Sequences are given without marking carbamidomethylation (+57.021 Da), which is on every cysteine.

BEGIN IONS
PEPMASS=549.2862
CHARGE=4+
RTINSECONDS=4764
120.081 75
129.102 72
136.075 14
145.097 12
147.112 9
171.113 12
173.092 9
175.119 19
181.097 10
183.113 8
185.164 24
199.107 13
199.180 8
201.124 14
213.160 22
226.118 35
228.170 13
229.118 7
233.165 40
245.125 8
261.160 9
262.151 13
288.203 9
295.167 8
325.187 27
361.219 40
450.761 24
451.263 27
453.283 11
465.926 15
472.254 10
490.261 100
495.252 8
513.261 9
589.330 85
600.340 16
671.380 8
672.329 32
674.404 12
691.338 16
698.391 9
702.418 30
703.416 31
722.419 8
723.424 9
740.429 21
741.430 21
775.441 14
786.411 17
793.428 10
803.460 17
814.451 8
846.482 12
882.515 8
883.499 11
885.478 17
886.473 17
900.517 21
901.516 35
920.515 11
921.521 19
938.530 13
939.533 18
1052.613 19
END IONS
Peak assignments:
120.081: imm. F
129.102: y1-H2O
145.097: a2
147.112: y1
173.092: b2
600.340: y5-NH3
674.404: y6
775.441: y7
846.482: y8
Candidates, best first:
* ATSEIFHSQSFLATGSNLRK, 0.90
Modifications: none; Formula: C96H152N28O31; Theoretical neutral mass: 2193.1178 Da; Intensity explained: 18%; Bonds covered: 5 of 19; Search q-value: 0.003; Protein: Septin-10 (SEPTIN10, Q9P0V9); Residues: 425-444; Protein's organism: Homo sapiens; Order taken from the database: A1-T2, S3-L12, G15-R19

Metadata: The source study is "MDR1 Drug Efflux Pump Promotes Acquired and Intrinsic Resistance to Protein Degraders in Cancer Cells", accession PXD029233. The sample under study is from Homo sapiens. Experimental condition: strain: SUM159; material: cancer cells; resistance: MZ1-resistant; extract: total proteome. Peptides were produced with trypsin as the protease. Fragmentation technique: HCD.